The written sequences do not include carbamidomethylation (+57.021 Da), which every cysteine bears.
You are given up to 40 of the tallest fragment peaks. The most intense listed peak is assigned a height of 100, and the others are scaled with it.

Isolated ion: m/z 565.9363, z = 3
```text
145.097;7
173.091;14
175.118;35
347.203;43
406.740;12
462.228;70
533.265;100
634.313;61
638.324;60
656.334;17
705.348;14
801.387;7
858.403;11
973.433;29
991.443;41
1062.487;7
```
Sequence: EALRADYGDATADATR [very likely, 90%]
Monoisotopic mass: 1694.7860 Da | Precursor error: +0.6 ppm | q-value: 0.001 | Precursor neutral mass: 1694.787 Da | Stretches of unproven order: E1-D6, Y7-D9, A14-T15
Annotated peaks: y5 533.27, y4 462.23, y6 634.31, b6-H2O 638.32, y3 347.20, b9 991.44, y1 175.12, b9-H2O 973.43, b6 656.33, y7 705.35, a2 173.09, b8-H2O 858.40, b10 1062.49, b7-H2O 801.39

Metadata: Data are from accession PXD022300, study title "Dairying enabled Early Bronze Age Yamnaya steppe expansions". Recorded for this sample: organism: Homo sapiens; material: dental calculus (ancient). Protein cleavage by trypsin. For these measurements the instrument was Q Exactive HF.